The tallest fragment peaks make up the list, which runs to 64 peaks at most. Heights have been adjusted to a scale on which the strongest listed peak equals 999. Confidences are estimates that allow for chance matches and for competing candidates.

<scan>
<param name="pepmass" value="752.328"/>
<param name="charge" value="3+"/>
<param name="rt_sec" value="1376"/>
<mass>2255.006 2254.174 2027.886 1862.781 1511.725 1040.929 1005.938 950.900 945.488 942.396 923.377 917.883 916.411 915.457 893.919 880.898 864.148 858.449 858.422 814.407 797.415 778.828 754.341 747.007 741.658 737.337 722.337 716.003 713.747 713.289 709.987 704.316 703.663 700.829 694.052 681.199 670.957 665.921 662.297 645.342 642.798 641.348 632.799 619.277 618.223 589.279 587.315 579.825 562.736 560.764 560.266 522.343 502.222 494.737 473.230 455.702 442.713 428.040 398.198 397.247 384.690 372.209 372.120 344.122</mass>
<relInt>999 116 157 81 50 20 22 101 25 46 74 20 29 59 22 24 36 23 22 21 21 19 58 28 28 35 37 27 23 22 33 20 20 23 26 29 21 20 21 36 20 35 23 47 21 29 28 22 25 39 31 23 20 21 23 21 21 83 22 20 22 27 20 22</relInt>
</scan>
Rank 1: GAVKGGNDGC(+57.02)YTC(+57.02)GDVGH(+57.02)FAR
Probability: 30%
Precursor neutral mass: 2253.962 Da
Fragment assignments: 587.315 y(4), 372.209 y(6)^2, 858.422 y(7), 915.457 y(8), 778.828 y(13)^2, 2027.886 y(18), 916.411 b(10), 1862.781 b(18), 1040.929 b(20)^2, 1005.938 y(18)-NH3^2, 923.377 b(18)-NH3^2, 2255.006 parent

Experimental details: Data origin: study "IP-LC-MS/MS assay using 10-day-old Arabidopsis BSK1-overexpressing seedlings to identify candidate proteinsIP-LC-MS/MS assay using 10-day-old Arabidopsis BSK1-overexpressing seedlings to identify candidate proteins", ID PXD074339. The sample derives from Arabidopsis thaliana. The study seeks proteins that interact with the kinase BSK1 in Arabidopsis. Sample conditions: material: seedlings; time: 10 days; extract: anti-GFP immunoprecipitation. Proteins were proteolysed with trypsin. Tandem mass spectra were obtained on timsTOF Pro by means of CID fragmentation.